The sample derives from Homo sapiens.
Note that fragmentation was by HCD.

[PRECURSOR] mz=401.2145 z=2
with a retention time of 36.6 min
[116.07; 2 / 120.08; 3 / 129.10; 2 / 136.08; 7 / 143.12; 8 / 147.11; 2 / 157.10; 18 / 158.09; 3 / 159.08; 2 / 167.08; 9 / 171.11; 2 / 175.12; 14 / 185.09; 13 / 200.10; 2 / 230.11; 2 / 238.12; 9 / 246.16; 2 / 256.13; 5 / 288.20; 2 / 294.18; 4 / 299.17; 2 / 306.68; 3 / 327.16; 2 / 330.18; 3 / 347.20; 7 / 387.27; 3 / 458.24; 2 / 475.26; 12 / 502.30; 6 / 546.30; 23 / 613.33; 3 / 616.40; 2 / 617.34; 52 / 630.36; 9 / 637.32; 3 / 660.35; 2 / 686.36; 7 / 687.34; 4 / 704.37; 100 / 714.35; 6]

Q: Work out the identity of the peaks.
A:
175.12 → y1 +R
246.16 → y2 +A
347.20 → y3 +T
475.26 → y4 +Q
546.30 → y5 +A
617.34 → y6 +A
704.37 → y7 +S
185.09 → b2 +PS
256.13 → b3 +A
327.16 → b4 +A
158.09 → y1-NH3
330.18 → y3-NH3
458.24 → y4-NH3
686.36 → y7-H2O
687.34 → y7-NH3
167.08 → b2-H2O
238.12 → b3-H2O
157.10 → a2
299.17 → a4
159.08 → SA internal
200.10 → AQ internal
230.11 → QT internal

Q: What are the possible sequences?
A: PSAAQTAR (confidence 99%)